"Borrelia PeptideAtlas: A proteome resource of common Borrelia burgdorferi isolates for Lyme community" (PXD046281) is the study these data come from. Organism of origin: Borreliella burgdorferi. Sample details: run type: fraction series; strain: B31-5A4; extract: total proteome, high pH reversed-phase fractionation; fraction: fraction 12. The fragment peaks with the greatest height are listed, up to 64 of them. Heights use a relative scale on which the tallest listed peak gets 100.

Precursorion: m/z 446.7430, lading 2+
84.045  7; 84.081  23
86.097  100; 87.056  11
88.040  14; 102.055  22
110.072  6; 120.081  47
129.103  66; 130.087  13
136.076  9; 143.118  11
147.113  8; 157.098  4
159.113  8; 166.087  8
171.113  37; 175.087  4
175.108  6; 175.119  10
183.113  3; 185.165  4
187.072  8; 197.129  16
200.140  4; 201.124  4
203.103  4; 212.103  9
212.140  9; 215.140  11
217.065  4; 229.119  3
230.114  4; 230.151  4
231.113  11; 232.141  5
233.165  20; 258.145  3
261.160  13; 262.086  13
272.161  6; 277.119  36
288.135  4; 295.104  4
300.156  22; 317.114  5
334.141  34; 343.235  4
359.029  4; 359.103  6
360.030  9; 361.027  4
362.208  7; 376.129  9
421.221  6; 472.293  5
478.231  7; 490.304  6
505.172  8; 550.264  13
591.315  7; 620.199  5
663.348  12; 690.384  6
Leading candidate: TTVIW[Oxidation]EK
Confidence: almost certain
PTMs: oxidation on W5
Theoretical neutral mass: 891.4702 Da
Bonds covered: 4 of 6
Precursor neutral mass: 891.471 Da
Fragment assignments:
- imm E-18, 84.045
- imm K-17, 84.081
- imm L/I, 86.097
- imm E, 102.055
- y1-18, 129.103
- y1-17, 130.087
- y1, 147.113
- a2, 175.108
- b2, 203.103
- y2-18, 258.145
- y3, 478.231
- y4, 591.315
- y5, 690.384